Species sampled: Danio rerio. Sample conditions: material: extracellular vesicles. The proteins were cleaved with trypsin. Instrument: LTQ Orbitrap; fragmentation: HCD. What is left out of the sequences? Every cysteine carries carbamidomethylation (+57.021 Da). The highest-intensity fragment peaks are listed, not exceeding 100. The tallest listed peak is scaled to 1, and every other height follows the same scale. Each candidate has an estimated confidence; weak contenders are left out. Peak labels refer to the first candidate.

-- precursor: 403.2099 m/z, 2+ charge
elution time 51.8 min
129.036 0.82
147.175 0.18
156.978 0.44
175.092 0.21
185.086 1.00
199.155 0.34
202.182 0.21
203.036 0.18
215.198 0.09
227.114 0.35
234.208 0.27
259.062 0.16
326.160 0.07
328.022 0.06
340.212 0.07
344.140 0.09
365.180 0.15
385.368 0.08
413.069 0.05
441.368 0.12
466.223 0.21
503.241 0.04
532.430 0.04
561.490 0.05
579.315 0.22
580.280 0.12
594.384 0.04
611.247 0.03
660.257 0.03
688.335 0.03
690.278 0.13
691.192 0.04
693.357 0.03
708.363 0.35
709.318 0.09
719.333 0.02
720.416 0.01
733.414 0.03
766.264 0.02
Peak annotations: {"708.363": "y6", "579.315": "y5", "466.223": "y4", "365.180": "y3"}
Best match: PEITMSK
Chance of being right: 90%
Formula: C34H60N8O12S | Calculated mass: 804.4051 Da | Precursor error: +0.1 ppm | Share of listed intensity explained: 14% | Cleavages seen: 4 of 6 | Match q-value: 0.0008 | Order not shown by the fragments: M5-K7